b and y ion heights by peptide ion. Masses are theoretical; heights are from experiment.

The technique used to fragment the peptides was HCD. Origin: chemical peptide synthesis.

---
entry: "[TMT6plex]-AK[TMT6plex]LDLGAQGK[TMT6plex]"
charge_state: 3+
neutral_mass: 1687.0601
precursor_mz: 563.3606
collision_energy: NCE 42
masses: [443.792,433.297,802.498,689.414,376.276,528.845,561.356,886.576,301.207,329.736,500.334,632.393,917.525,1056.682,386.278,564.363,658.465,1030.609,628.392,694.437,1127.719,771.549,999.660,656.903,1255.777]
heights: [999,300,230,220,190,170,140,130,100,90,90,90,80,70,60,60,50,50,40,40,40,30,30,20,20]
ann: ["b4++","y2+","y6+","y5+","y1+","b6++","y3+","b4+","b1+","b2++","b5++","y4+","y7+","b6+","b3++","b7++","b2+","y8+","b8++","y9++","b7+","b3+","b5+","b9++","b8+"]

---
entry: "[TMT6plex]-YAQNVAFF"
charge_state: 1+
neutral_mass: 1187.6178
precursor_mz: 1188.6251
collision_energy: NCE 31
masses: [706.372,805.441,876.478,592.329,464.271,1023.546,393.234]
heights: [999,699,689,400,300,270,260]
ann: ["b4+","b5+","b6+","b3+","b2+","b7+","b1+"]

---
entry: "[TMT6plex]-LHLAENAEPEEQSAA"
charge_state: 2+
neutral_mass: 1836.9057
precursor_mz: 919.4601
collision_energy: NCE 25
masses: [1107.600,731.321,795.902,731.872,554.303,839.418,978.557,667.351,593.397,793.477,376.183,664.434,480.313,907.520,1462.738,489.782,602.830,1333.695,874.936,343.254,248.124,505.225,161.092,860.363]
heights: [999,450,300,250,240,220,140,120,100,100,90,90,80,80,80,70,70,70,60,40,30,30,20,20]
ann: ["b8+","y7+","b12++","b11++","b8++","b13++","b7+","b10++","b3+","b5+","y4+","b4+","b2+","b6+","b11+","b7++","b9++","b10+","b14++","b1+","y3+","y5+","y2+","y8+"]

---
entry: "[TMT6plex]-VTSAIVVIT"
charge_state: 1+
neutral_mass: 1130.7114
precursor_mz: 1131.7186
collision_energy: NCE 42
masses: [588.355,517.318,701.440,329.239,430.286,800.508,899.576]
heights: [999,589,519,410,220,170,20]
ann: ["b4+","b3+","b5+","b1+","b2+","b6+","b7+"]